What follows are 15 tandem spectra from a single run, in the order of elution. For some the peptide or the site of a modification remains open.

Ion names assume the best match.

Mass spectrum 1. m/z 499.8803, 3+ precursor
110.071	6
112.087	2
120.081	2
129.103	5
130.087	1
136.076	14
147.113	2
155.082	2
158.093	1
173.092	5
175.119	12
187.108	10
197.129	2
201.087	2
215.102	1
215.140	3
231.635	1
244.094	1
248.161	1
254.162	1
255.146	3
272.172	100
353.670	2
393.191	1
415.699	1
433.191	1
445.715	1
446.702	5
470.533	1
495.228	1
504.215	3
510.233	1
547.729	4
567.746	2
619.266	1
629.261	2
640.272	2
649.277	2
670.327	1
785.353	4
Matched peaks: 175.119 y1 +R, 510.233 y9^2+, 567.746 y10^2+ +D, 649.277 y11^2+ +Y, 201.087 b2 +AE, 158.093 y1-NH3, 640.272 y11-H2O^2+, 173.092 a2, 110.071 imm(H), 112.087 imm(R-NH3), 136.076 imm(Y)
Candidates, best first:
#1 AEYDESGPSIVHR plus a calcium ion in place of two protons (+37.947 Da), site not determined [about even]
Observed mass: 1496.619 Da

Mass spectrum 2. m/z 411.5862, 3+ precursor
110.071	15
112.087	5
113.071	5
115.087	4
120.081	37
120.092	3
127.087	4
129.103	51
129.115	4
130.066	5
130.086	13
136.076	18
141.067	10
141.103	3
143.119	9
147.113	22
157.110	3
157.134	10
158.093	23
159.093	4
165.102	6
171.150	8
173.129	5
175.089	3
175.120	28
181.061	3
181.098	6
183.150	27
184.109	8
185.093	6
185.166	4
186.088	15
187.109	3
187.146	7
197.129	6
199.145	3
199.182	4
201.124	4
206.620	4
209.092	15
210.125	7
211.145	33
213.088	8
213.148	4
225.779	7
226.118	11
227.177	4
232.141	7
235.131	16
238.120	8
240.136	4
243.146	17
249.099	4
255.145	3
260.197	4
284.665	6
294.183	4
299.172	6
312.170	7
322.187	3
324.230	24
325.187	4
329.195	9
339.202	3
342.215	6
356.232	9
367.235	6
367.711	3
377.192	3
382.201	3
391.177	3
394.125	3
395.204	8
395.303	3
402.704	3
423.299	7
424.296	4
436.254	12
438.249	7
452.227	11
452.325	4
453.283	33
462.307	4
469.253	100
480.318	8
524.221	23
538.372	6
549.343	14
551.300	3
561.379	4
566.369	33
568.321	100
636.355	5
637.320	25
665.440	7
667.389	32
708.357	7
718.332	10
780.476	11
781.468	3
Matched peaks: 175.120 y1 +R, 232.141 y2 +G, 329.195 y3 +P, 165.102 y3^2+, 206.620 y4^2+ +T[Dehydrated], 469.253 y5 +G, 235.131 y5^2+, 568.321 y6 +V, 284.665 y6^2+, 667.389 y7 +V, 780.476 y8 +I, 243.146 b2 +NK, 453.283 b4 +PI, 566.369 b5 +I, 665.440 b6 +V, 157.110 y1-H2O, 158.093 y1-NH3, 312.170 y3-NH3, 395.204 y4-NH3, 452.227 y5-NH3, 551.300 y6-NH3, 226.118 b2-NH3, 113.071 b2-H2O^2+, 322.187 b3-H2O, 436.254 b4-NH3, 549.343 b5-NH3, 538.372 a5, 141.067 int GT[Dehydrated], 171.150 int VV-CO, 181.098 int T[Dehydrated]P, 183.150 int PI-CO, 199.145 int VV, 199.182 int II-CO, 211.145 int PI, 227.177 int II, 238.120 int GT[Dehydrated]P, 240.136 int VGT[Dehydrated], 324.230 int PII, 339.202 int VVGT[Dehydrated], 423.299 int PIIV, 452.325 int KPII, 112.087 imm(R-NH3), 129.115 imm(R)
Candidates, best first:
#1 NKPIIVVGT[Dehydrated]PGR [highly likely]
PTMs: dehydration on T9 | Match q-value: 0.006 | Observed mass: 1231.737 Da

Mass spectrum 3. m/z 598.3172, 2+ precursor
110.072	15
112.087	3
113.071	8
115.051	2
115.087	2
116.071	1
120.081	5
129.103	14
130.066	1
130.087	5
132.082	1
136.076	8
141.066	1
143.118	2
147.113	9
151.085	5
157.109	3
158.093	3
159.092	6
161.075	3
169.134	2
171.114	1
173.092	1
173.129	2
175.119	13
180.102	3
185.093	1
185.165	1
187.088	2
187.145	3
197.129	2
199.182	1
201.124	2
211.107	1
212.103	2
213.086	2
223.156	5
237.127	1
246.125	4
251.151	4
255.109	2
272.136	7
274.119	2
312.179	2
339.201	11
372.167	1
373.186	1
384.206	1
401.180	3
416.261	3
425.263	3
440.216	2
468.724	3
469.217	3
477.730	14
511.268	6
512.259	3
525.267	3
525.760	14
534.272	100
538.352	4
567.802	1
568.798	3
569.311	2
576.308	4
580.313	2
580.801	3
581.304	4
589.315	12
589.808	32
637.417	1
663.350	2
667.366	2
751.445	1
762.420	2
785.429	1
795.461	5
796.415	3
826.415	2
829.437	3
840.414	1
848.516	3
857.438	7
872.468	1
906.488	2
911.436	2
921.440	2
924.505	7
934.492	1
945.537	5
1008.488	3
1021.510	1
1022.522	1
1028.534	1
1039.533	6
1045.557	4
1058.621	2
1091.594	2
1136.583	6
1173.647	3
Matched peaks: 147.113 y1 +K, 795.461 y7, 924.505 y8 +E, 1039.533 y9 +D, 272.136 b2 +RD, 401.180 b3 +E, 440.216 b7^2+, 468.724 b8^2+ +G, 525.267 b9^2+ +I, 129.103 y1-H2O, 130.087 y1-NH3, 906.488 y8-H2O, 511.268 y9-H2O^2+, 255.109 b2-NH3, 373.186 a3, 589.315 p-H2O^2+, 589.808 p-NH3^2+, 112.087 imm(R-NH3)
Candidates, best first:
#1 RDELTLEGIK plus a sodium ion in place of a proton (+21.982 Da), site not determined [highly likely]
Observed mass: 1194.620 Da

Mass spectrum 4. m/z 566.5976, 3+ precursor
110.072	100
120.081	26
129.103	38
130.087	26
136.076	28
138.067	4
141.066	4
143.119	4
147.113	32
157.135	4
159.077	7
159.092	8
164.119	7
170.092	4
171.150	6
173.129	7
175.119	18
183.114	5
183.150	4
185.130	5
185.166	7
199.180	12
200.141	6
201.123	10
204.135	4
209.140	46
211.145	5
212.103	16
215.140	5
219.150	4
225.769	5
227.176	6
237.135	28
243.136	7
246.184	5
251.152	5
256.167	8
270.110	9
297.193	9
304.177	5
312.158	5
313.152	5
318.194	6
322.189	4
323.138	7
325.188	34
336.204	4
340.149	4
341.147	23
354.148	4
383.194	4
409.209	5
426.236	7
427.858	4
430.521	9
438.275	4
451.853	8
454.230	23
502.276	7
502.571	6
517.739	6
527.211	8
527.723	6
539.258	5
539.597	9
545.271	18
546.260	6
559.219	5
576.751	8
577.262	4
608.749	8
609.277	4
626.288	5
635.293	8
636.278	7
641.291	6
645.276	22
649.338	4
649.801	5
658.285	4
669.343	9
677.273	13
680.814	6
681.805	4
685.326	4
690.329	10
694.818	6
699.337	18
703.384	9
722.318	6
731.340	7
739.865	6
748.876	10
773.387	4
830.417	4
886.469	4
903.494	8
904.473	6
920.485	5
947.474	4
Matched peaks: 147.113 y1 +K, 246.184 y2 +V, 173.129 y3^2+ +V, 323.138 y5^2+ +M[Oxidation]D[Cation:Ca], 681.805 y12^2+, 731.340 y13^2+ +V, 237.135 b2 +HV, 336.204 b3 +V, 669.343 b6 +FGE, 677.273 b12^2+, 129.103 y1-H2O, 130.087 y1-NH3, 649.801 y12-CH4SO^2+, 699.337 y13-CH4SO^2+, 722.318 y13-H2O^2+, 318.194 b3-H2O, 209.140 a2, 545.271 p-CH4SO^3+, 110.072 imm(H), 120.081 imm(F)
Candidates, best first:
#1 HVVFGEVVEGM[Oxidation]DVVK and a calcium ion in place of two protons (+37.947 Da), position not fixed by the fragments [highly likely]
Observed mass: 1696.771 Da

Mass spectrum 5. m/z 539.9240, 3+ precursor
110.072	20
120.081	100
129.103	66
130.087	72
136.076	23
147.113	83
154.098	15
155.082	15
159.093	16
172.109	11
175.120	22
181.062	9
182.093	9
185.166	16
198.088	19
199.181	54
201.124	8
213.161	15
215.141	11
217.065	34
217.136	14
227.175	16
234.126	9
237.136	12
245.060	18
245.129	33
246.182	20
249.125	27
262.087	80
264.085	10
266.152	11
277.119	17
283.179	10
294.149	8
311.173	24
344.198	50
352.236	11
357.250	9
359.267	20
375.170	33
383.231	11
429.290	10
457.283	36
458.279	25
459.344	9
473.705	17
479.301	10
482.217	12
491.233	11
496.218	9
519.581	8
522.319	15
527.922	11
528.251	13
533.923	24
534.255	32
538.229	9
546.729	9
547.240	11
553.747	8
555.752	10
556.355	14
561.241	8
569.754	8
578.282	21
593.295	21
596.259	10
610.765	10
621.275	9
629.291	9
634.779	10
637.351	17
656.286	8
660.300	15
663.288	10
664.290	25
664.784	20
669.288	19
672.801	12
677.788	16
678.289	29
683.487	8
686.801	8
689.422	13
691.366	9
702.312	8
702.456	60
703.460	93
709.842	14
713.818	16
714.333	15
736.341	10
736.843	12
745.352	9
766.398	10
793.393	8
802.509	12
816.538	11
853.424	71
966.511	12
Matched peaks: 147.113 y1 +K, 246.182 y2 +V, 553.747 y9^2+, 610.765 y10^2+ +N, 660.300 y11^2+ +V, 709.842 y12^2+ +V, 745.352 y13^2+ +A, 129.103 y1-H2O, 130.087 y1-NH3, 496.218 y8-H2O^2+, 736.341 y13-H2O^2+, 736.843 y13-NH3^2+, 182.093 b2-H2O, 172.109 a2, 533.923 p-H2O^3+, 534.255 p-NH3^3+, 311.173 int VNP, 120.081 imm(F)
Candidates, best first:
#1 QAVVNPENTFFSVK plus a calcium ion in place of two protons (+37.947 Da), site not determined [highly likely]
Observed mass: 1616.750 Da

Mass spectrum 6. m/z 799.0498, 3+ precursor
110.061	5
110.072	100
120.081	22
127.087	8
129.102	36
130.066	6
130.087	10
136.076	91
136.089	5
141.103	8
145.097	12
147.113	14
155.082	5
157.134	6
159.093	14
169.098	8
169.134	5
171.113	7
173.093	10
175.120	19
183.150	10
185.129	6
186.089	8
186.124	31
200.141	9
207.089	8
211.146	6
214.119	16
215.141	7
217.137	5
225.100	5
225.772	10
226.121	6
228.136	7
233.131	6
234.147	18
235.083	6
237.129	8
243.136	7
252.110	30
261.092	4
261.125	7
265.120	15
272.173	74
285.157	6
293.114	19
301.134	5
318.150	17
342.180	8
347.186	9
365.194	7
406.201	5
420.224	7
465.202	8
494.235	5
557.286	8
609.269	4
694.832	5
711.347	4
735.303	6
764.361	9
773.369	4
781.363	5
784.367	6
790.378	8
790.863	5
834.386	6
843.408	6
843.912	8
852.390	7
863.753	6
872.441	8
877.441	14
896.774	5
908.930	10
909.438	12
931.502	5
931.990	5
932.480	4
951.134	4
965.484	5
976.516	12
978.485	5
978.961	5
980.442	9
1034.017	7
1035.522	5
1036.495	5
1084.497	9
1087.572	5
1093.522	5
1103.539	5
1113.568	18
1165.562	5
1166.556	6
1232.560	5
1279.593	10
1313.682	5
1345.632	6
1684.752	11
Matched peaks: 147.113 y1 +K, 234.147 y2 +S, 420.224 y3 +W, 764.361 y6 +NET, 877.441 y7 +L, 976.516 y8 +V, 1113.568 y9 +H, 557.286 y9^2+, 1313.682 y11 +TV, 843.408 y15^2+, 908.930 y16^2+ +M, 965.484 y17^2+ +L, 173.093 b2 +AT, 465.202 b4 +YE, 129.102 y1-H2O, 130.087 y1-NH3, 155.082 b2-H2O, 318.150 b3-H2O, 978.961 b18-H2O^2+, 145.097 a2, 406.201 int YEL, 110.072 imm(H), 136.076 imm(Y), 159.093 imm(W), 843.912 y15^2+ isotope, 909.438 y16^2+ isotope
Candidates, best first:
#1 ATYELMEDGATVHVLNETWSK via the M+1 peak [almost certain]
PTMs: none | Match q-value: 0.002 | Observed mass: 2394.128 Da (M+1 peak)

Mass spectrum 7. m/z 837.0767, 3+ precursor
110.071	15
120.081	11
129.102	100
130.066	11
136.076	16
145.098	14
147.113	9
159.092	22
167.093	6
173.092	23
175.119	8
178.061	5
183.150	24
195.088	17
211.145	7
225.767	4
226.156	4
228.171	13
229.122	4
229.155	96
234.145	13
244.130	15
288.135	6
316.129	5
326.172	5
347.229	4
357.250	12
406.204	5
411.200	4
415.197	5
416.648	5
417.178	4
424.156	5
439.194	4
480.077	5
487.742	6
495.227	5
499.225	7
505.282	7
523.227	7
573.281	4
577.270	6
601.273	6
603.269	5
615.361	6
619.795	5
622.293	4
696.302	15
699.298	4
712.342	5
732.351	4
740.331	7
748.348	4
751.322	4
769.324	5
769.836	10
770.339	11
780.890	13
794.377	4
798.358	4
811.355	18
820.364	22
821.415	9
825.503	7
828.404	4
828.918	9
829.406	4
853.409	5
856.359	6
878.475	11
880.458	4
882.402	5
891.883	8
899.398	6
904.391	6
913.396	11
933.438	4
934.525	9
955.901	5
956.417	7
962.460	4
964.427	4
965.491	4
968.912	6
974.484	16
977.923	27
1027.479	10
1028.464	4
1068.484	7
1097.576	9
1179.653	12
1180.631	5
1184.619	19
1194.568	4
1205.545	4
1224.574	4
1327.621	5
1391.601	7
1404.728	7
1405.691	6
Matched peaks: 229.155 y2 +PL, 357.250 y3 +K, 173.092 b2 +TA, 244.130 b3 +A, 601.273 b6 +YGH, 748.348 b7 +F, 1205.545 b11, 603.269 b11^2+, 1391.601 b13 +AD, 696.302 b13^2+, 769.836 b14^2+ +F, 820.364 b15^2+ +T, 913.396 b16^2+ +W, 977.923 b17^2+ +E, 211.145 y2-H2O, 811.355 b15-H2O^2+, 904.391 b16-H2O^2+, 968.912 b17-H2O^2+, 1068.484 b19-NH3^2+, 145.098 a2, 573.281 a6, 415.197 int WEV, 417.178 int TWE, 110.071 imm(H), 120.081 imm(F), 136.076 imm(Y), 159.092 imm(W), 770.339 b14^2+ isotope
Candidates, best first:
#1 TAAYGHFGREDADFTWEVVKPL [almost certain]
PTMs: none | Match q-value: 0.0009 | Observed mass: 2508.208 Da

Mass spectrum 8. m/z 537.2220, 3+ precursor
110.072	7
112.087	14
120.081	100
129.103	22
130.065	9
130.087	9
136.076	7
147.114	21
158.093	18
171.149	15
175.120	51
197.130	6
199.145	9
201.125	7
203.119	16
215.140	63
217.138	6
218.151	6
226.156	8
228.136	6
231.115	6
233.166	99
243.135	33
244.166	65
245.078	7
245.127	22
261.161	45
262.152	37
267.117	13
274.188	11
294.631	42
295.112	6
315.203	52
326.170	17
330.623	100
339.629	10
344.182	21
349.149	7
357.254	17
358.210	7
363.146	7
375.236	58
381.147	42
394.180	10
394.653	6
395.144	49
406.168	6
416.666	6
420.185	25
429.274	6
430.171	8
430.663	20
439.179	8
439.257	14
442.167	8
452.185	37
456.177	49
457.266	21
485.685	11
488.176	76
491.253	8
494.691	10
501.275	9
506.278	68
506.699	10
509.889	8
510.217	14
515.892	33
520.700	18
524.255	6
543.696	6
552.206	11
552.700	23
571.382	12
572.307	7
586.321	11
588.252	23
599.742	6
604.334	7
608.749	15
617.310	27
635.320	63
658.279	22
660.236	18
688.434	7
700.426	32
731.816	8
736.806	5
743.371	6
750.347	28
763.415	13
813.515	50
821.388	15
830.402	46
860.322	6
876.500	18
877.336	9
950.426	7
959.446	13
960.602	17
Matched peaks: 175.120 y1 +R, 262.152 y2 +S, 375.236 y3 +L, 506.278 y4 +M, 635.320 y5 +E, 750.347 y6 +D, 821.388 y7 +A, 950.426 y8 +E, 552.206 y9^2+ +D[Cation:Ca], 608.749 y10^2+ +L, 406.168 y10^3+, 658.279 y11^2+ +V, 731.816 y12^2+ +F, 295.112 b2 +M[Oxidation]F, 394.180 b3 +V, 660.236 b5 +LD[Cation:Ca], 860.322 b7 +EA, 158.093 y1-NH3, 245.127 y2-NH3, 358.210 y3-NH3, 617.310 y5-H2O, 543.696 y9-NH3^2+, 599.742 y10-H2O^2+, 231.115 b2-CH4SO, 267.117 a2, 515.892 p-CH4SO^3+, 112.087 imm(R-NH3), 120.081 imm(F)
Candidates, best first:
#1 M[Oxidation]FVLDEADEMLSR, carrying a calcium ion in place of two protons (+37.947 Da) at an undetermined site [highly likely]
Observed mass: 1608.644 Da

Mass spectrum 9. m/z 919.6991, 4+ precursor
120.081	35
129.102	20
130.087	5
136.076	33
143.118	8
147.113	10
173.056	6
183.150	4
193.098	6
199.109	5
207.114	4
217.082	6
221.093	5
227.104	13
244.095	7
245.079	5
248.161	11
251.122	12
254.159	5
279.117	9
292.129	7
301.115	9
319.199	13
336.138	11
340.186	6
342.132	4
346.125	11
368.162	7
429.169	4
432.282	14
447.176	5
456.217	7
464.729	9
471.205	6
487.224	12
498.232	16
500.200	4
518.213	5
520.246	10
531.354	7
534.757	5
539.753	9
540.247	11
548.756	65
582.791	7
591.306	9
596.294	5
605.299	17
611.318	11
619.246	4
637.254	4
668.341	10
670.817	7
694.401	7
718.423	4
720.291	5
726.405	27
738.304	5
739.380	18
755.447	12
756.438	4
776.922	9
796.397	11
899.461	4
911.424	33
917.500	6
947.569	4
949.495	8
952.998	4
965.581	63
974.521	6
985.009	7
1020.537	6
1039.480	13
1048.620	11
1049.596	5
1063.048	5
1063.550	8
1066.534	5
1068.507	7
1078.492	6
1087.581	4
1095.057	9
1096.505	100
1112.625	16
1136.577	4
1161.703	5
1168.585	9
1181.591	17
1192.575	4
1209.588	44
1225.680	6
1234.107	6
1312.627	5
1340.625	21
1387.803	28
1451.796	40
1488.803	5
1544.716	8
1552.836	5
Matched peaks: -
Candidates, best first: unknown
Observed mass: 3674.767 Da

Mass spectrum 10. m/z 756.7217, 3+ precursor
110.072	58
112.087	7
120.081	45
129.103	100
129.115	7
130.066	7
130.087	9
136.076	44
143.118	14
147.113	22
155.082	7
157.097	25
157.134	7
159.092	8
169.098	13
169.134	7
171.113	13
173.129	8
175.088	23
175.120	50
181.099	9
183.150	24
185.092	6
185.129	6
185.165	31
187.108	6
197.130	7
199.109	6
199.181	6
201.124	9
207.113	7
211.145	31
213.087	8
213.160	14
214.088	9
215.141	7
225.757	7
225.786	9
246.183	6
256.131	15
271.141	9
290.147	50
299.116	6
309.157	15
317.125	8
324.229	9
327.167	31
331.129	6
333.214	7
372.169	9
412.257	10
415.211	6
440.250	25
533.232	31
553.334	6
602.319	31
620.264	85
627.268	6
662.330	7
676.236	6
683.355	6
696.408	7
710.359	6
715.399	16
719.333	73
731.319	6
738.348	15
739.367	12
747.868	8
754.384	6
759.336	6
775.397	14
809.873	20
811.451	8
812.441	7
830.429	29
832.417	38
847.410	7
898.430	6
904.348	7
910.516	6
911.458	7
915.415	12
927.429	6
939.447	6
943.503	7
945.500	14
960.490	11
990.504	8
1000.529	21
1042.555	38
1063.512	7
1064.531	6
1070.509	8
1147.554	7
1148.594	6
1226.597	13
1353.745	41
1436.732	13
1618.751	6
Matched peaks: 175.120 y1 +R, 290.147 y2 +D, 533.232 y5 +GAD, 620.264 y6 +S, 719.333 y7 +V, 832.417 y8 +I, 945.500 y9 +L, 1042.555 y10 +P, 1353.745 y13 +PTL, 157.097 b2 +GV, 271.141 b3 +N, 915.415 b8, 1226.597 b11 +PTL, 662.330 b12^2+ +P, 1436.732 b13 +L, 990.504 y18-H2O^2+, 710.359 b13-NH3^2+, 129.103 a2, 169.098 int VS-H2O, 171.113 int PT-CO, 181.099 int PT-H2O, 183.150 int LP-CO, 185.165 int IV-CO, 187.108 int VS, 197.130 int TL-H2O, 199.109 int PT, 211.145 int LP, 213.160 int IV, 215.141 int TL, 317.125 int NW[Oxidation], 324.229 int LPL, 372.169 int SFH, 110.072 imm(H), 112.087 imm(R-NH3), 120.081 imm(F), 129.115 imm(R), 159.092 imm(W)
Candidates, best first:
#1 GVNW[Oxidation]ASFHPTLPLIVSGADDR [more likely than not]
#2 GVNWASFH[Oxidation]PTLPLIVSGADDR [less likely]
The doubt is over which residue is modified.
Observed mass: 2267.143 Da

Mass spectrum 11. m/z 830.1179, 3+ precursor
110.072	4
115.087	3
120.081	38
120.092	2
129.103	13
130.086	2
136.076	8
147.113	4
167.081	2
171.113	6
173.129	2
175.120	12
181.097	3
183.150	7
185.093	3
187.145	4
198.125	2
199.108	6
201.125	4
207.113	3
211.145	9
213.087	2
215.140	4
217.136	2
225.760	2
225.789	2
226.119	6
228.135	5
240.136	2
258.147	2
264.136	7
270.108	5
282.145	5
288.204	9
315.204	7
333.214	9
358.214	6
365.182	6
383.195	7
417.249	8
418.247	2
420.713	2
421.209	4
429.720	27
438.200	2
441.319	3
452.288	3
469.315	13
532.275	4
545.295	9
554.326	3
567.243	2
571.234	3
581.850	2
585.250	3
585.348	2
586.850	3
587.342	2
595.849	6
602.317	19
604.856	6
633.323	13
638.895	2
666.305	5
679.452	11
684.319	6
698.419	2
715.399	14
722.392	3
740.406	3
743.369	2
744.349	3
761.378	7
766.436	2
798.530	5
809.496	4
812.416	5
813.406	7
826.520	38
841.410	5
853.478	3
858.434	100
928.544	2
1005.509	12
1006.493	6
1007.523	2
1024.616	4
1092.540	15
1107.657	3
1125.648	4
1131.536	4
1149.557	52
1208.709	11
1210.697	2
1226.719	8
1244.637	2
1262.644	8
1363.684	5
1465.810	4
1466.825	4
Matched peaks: -
Candidates, best first: not identified
Observed mass: 2487.332 Da

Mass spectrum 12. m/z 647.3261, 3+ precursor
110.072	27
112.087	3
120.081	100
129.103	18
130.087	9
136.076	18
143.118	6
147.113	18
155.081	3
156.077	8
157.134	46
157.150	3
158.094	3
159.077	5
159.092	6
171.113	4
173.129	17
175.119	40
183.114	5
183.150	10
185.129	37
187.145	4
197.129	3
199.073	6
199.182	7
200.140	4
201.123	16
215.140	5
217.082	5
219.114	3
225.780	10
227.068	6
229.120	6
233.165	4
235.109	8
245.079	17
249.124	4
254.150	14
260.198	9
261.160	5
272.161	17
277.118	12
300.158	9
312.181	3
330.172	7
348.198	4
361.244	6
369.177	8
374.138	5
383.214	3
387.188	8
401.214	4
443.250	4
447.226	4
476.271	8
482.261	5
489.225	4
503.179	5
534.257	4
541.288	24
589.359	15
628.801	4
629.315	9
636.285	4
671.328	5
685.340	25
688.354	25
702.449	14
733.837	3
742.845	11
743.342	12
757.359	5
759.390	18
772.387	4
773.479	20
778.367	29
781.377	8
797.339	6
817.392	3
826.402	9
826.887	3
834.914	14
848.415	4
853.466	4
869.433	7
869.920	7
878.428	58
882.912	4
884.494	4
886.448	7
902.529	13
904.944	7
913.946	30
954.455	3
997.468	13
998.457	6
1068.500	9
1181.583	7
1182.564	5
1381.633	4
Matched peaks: 175.119 y1 +R, 312.181 y2 +H, 383.214 y3 +A, 541.288 y5 +GT, 688.354 y6 +F, 759.390 y7 +A, 628.801 y11^2+, 685.340 y12^2+ +L, 742.845 y13^2+ +D, 778.367 y14^2+ +A, 834.914 y15^2+ +L, 878.428 y16^2+ +S, 913.946 y17^2+ +A, 185.129 b2 +LA, 272.161 b3 +S, 1181.583 b11, 158.094 y1-NH3, 671.328 y6-NH3, 733.837 y13-H2O^2+, 826.402 y15-NH3^2+, 869.433 y16-H2O^2+, 869.920 y16-NH3^2+, 904.944 y17-H2O^2+, 254.150 b3-H2O, 157.134 a2, 159.077 int AS, 173.129 int SL-CO, 183.114 int SL-H2O, 201.123 int SL, 219.114 int AF, 229.120 int DL, 233.165 int LF-CO, 261.160 int LF, 300.158 int LAD, 387.188 int SLAD, 447.226 int ADLF, 110.072 imm(H), 112.087 imm(R-NH3), 120.081 imm(F), 743.342 y13^2+ isotope
Candidates, best first:
#1 LASLADLFVNDAFGTAHR with a sodium ion in place of a proton (+21.982 Da); the site is not settled [highly likely]
Observed mass: 1938.956 Da

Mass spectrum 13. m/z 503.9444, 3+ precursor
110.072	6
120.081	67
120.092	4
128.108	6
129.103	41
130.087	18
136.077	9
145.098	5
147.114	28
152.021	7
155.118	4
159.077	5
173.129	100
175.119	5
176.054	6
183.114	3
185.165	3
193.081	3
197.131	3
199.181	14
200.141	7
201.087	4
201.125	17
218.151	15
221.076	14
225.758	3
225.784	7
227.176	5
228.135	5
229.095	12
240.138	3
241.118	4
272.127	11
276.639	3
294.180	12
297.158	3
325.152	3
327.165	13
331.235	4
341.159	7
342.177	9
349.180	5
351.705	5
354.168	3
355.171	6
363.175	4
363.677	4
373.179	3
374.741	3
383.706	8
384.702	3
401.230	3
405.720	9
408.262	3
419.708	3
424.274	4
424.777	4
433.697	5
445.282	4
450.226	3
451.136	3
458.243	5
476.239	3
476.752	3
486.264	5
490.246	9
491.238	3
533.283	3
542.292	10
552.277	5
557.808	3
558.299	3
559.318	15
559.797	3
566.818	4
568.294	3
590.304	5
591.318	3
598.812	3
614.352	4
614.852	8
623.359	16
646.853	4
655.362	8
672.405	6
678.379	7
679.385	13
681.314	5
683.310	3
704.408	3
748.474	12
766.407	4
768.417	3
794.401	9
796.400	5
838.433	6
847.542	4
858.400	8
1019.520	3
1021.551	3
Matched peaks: 147.114 y1 +K, 218.151 y2 +A, 331.235 y3 +I, 445.282 y4 +N, 559.318 y5 +N, 672.405 y6 +I, 476.752 y8^2+ +E[Cation:K]L, 598.812 y10^2+ +IM, 655.362 y11^2+ +L, 201.125 b2 +TV, 129.103 y1-H2O, 130.087 y1-NH3, 200.141 y2-H2O, 542.292 y5-NH3, 590.304 y10-NH3^2+, 183.114 b2-H2O, 173.129 a2, 342.177 int INN
Candidates, best first:
#1 TVLIMELINNIAK + a potassium ion in place of a proton (+37.956 Da) (site open) [highly likely]
Observed mass: 1508.811 Da

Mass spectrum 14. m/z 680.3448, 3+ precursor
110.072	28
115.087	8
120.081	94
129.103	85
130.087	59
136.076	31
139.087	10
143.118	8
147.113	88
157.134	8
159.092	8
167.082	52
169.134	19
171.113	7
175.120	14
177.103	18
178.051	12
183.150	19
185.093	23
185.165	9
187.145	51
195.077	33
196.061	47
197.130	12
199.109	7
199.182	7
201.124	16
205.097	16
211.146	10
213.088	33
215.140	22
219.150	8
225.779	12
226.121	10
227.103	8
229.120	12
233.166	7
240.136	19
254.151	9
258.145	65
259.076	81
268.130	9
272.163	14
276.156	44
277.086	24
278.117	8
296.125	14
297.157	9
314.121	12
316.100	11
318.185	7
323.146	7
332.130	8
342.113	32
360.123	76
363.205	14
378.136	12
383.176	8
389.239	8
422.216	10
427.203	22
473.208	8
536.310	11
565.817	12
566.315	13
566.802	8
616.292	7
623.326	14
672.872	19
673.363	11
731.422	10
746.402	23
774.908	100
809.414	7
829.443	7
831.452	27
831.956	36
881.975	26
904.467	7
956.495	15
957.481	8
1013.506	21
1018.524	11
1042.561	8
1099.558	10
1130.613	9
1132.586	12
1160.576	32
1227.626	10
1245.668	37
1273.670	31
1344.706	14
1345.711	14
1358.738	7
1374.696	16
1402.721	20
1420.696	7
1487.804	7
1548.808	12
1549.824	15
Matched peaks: 147.113 y1 +K, 276.156 y2 +E, 389.239 y3 +I, 536.310 y4 +F, 904.467 y7 +RDD[Dehydrated], 1130.613 y9 +LL, 565.817 y9^2+, 1245.668 y10 +D, 623.326 y10^2+, 1344.706 y11 +V, 672.872 y11^2+, 746.402 y12^2+ +F, 1548.808 y13 +G, 774.908 y13^2+, 831.452 y14^2+ +L, 881.975 y15^2+ +T, 277.086 b2 +EM[Oxidation], 378.136 b3 +T, 129.103 y1-H2O, 130.087 y1-NH3, 258.145 y2-H2O, 616.292 y5-NH3, 1227.626 y10-H2O, 213.088 b2-CH4SO, 259.076 b2-H2O, 360.123 b3-H2O, 473.208 b4-H2O, 1273.670 b11-H2O, 143.118 int LG-CO, 171.113 int LG, 177.103 int GF-CO, 187.145 int TL-CO, 197.130 int TL-H2O, 201.124 int DL-CO, 205.097 int GF, 215.140 int TL, 229.120 int DL, 254.151 int TLG-H2O, 272.163 int TLG, 318.185 int LGF, 120.081 imm(F), 566.315 y9^2+ isotope, 831.956 y14^2+ isotope, 1345.711 y11 isotope, 1549.824 y13 isotope
Candidates, best first:
#1 EM[Oxidation]TLGFVDLLRDD[Dehydrated]FIEK [about even]
#2 EM[Oxidation]TLGFVDLLRD[Dehydrated]DFIEK [about even]
The doubt is over which residue is modified.
Observed mass: 2038.013 Da

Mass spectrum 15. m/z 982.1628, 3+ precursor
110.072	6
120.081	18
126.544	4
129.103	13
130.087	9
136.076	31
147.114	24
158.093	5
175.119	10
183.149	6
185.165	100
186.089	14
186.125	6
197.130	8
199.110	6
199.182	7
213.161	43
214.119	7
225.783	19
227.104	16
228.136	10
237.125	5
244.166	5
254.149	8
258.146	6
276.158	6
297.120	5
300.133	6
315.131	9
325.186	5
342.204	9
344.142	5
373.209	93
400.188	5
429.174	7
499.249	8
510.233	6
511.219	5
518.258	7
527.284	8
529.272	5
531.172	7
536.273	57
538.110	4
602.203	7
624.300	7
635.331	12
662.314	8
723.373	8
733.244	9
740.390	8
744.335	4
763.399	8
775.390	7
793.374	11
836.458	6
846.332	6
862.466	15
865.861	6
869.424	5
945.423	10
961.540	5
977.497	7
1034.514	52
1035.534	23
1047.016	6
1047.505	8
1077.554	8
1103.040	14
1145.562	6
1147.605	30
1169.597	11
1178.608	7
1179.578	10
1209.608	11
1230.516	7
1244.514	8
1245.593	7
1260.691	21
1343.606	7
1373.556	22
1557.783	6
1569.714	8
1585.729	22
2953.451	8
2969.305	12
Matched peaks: -
Candidates, best first: unknown
Observed mass: 2943.467 Da

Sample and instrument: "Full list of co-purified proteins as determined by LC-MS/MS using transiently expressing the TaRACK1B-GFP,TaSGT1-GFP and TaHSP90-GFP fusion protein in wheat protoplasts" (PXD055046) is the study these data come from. The analysed material came from Triticum aestivum. GFP-tagged wheat proteins TaRACK1B, TaSGT1 and TaHSP90 were transiently expressed in wheat protoplasts and immunoprecipitated to identify their co-purifying interacting proteins by LC-MS/MS. Each run holds the pull-down of one bait protein. Sample conditions: material: protoplasts; genotype: transient expression of TaSGT1-GFP; treatment: bait TaSGT1-GFP; time: 16 h after transfection; extract: immunoprecipitation eluate. The proteins were cleaved with trypsin. The spectra were recorded with HCD fragmentation.